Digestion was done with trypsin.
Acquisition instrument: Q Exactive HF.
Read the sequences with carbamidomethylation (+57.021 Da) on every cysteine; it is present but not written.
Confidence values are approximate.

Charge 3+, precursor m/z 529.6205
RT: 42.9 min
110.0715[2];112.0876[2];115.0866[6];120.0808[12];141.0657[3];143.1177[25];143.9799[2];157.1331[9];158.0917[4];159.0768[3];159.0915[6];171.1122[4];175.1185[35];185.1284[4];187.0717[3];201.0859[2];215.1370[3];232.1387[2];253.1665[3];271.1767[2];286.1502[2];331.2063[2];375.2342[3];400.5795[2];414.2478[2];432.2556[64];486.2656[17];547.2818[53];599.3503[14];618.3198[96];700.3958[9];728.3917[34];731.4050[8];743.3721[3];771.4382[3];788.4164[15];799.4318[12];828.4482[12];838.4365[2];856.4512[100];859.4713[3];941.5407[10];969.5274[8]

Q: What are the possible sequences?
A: LRSEIEAGIADGSIR (99%)

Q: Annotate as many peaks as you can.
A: 175.12 is y1, 375.23 is y3, 432.26 is y4, 547.28 is y5, 618.32 is y6, 731.41 is y7, 486.27 is b4, 599.35 is b5, 728.39 is b6, 799.43 is b7, 856.45 is b8, 969.53 is b9, 158.09 is y1-NH3, 271.18 is y2-NH3, 414.25 is y4-H2O, 253.17 is b2-NH3, 838.44 is b8-H2O, 700.40 is a6, 771.44 is a7, 941.54 is a9, 143.12 is internal GI-CO, 157.13 is internal IA-CO, 159.08 is internal AD-CO, 171.11 is internal GI, 185.13 is internal IA, 187.07 is internal AD, 201.09 is internal EA, 112.09 is R-NH3 immonium